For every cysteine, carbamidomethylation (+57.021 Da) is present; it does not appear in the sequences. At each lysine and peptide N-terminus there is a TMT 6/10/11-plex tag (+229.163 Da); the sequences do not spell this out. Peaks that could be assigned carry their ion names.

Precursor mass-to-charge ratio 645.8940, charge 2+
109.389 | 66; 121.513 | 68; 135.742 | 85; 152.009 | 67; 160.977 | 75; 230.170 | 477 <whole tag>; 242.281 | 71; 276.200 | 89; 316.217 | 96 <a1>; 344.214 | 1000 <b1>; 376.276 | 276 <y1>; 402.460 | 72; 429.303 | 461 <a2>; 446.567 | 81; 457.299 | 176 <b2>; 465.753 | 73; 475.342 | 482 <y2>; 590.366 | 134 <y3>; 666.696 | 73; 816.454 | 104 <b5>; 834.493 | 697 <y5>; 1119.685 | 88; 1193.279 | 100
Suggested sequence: NIPFDVK
Estimated probability: 0.98
Elemental formula: C55[13C]8H101N11[15N]2O15
Calculated mass: 1289.7749 Da
Explained intensity: 79%
Source protein: Heterogeneous nuclear ribonucleoprotein M (HNRNPM, P52272)
Order not shown by the fragments: P3-F4

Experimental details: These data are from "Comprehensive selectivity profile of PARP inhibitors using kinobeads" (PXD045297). Sample: Homo sapiens. The sample: material: lysate mix of HEK293, K-562, HepG2 cells and placenta; method: kinobeads pull-down, TMT labelled. The protease here was trypsin.